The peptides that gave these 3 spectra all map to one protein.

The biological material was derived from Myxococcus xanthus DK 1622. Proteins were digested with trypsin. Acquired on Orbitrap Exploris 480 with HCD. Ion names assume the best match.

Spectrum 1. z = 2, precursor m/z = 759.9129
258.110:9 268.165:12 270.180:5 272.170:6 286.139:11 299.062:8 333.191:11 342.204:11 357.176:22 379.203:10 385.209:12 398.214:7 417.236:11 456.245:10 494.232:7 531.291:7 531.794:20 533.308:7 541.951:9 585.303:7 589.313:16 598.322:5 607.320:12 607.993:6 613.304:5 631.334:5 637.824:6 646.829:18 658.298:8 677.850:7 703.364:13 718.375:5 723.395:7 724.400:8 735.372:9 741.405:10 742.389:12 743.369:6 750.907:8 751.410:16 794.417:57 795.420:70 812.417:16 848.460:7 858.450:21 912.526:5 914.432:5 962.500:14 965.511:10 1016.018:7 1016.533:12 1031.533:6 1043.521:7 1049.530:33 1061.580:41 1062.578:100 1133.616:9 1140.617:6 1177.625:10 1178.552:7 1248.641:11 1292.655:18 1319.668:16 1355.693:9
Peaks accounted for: 342.204 [b3], 357.176 [internal-QLD], 379.203 [y3], 494.232 [y4], 589.313 [y10++], 607.320 [y5], 637.824 [y11-H2O++], 646.829 [y11++], 677.850 [b12-H2O++], 703.364 [y12++], 735.372 [y6], 750.907 [p-H2O++], 751.410 [p-NH3++], 848.460 [y7], 912.526 [b8], 962.500 [y8], 1031.533 [y9-H2O], 1049.530 [y9], 1140.617 [b10], 1177.625 [y10], 1292.655 [y11], 1355.693 [b12-NH3]
Suggested sequence: LLDKSNLQLDMTK
Estimated confidence: firm, 99%
Close rivals: none

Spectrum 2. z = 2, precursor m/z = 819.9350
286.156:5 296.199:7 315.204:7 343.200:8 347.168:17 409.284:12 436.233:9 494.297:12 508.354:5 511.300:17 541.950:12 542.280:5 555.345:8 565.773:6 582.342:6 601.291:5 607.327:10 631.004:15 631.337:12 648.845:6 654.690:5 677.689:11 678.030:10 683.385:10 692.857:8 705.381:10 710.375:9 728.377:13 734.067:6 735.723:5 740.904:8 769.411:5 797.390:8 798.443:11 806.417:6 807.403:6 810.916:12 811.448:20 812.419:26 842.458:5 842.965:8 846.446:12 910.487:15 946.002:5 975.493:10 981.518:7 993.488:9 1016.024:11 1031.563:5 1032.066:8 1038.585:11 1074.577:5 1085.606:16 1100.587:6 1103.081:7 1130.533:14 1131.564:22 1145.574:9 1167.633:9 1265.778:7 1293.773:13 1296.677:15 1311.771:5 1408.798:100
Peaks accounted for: 315.204 [a4], 343.200 [b4], 494.297 [y4], 601.291 [b6], 648.845 [y11++], 705.381 [y12++], 710.375 [y6], 740.904 [y13++], 769.411 [y14++], 1038.585 [y9], 1145.574 [b11], 1167.633 [y10], 1296.677 [y11]
Suggested sequence: TGAIEESKLTDFLSK
Estimated confidence: firm, 98%
Close rivals: none
Probable co-eluting peptide: RGQGPETTIVHHAAPAPVAASVGVEYTAPAAPR [z=4] - 511.300 [y5], 582.342 [y6], 683.385 [y7], 846.446 [y8], 975.493 [y9]

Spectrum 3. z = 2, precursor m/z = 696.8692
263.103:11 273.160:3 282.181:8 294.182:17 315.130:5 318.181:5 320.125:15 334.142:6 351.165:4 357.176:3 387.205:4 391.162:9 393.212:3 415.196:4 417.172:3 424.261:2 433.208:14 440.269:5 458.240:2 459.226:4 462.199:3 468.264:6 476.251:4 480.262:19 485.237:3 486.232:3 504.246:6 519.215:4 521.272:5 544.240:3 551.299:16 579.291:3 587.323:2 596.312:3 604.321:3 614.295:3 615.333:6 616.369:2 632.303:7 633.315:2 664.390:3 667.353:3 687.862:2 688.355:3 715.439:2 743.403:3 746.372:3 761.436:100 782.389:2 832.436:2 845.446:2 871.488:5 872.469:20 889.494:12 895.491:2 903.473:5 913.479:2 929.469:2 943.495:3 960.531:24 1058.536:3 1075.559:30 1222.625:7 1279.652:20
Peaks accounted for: 263.103 [internal-FD], 282.181 [internal-PLA], 294.182 [y2], 315.130 [internal-DAQ], 318.181 [b3], 320.125 [internal-GFD], 334.142 [internal-FDA], 391.162 [internal-GFDA], 415.196 [b4-H2O], 433.208 [b4], 462.199 [internal-FDAQ], 468.264 [internal-PLAW], 476.251 [a5], 480.262 [y3], 486.232 [b5-H2O], 504.246 [b5], 551.299 [y4], 614.295 [b6-H2O], 615.333 [internal-PLAWF], 632.303 [b6], 687.862 [p-H2O++], 688.355 [p-NH3++], 761.436 [y6], 872.469 [y7-NH3], 889.494 [y7], 913.479 [b9], 960.531 [y8], 1058.536 [y9-NH3], 1075.559 [y9], 1222.625 [y10], 1279.652 [y11]
Suggested sequence: LGFDAQPLAWFK
Estimated confidence: firm, 99%
Close rivals: none

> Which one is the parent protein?
Type IV pilus assembly ATPase PilB (pilB, Q1D098).

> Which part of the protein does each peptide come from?
TGAIEESKLTDFLSK (41-55), LLDKSNLQLDMTK (283-295), LGFDAQPLAWFK (296-307).

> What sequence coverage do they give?
7% of the protein: 40 of 566 residues.